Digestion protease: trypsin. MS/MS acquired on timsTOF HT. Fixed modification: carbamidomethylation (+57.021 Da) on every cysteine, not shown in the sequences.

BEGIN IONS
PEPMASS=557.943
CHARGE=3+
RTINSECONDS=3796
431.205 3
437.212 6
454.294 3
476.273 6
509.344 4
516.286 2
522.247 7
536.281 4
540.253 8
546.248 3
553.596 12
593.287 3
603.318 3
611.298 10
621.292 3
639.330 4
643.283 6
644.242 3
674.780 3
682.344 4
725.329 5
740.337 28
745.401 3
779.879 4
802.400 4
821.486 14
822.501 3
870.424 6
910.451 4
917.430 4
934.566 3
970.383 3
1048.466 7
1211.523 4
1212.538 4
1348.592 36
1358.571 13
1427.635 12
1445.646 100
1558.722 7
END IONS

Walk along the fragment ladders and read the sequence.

Neutral precursor mass: 1670.807 Da, from m/z 557.943 at charge 3+.

y series (read from the C-terminus; start 19.018, water plus a proton):
y(n) 476.273: +457.255 = a gap that this step does not resolve
y(n) 639.330: +163.057 = Y
y(n) 802.400: +163.070 = Y
y(n) 917.430: +115.030 = D
y(n) 1048.466: +131.036 = M
y(n) 1211.523: +163.057 = Y
y(n) 1348.592: +137.069 = H
y(n) 1445.646: +97.054 = P
y(n) 1558.722: +113.076 = L/I
Difference between MH+ and the last y ion: 113.09 = L/I

The steps fix LLPHYMDYY[457.255], where a mass stands for residues that they leave open. L = Leu or Ile.

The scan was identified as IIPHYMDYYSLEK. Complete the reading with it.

457.255 Da is SLEK, whose residues add up to 457.254.
Total: 1670.801 Da calculated, 1670.807 Da from the precursor.

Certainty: confident, 99%
Assignments:
y4+: 476.27
y5+: 639.33
y12++: 779.88
y6+: 802.40
b7+: 870.42
y7+: 917.43
y8+: 1048.47
y9+: 1211.52
y10+: 1348.59
y11-H2O+: 1427.64
y11+: 1445.65
y12+: 1558.72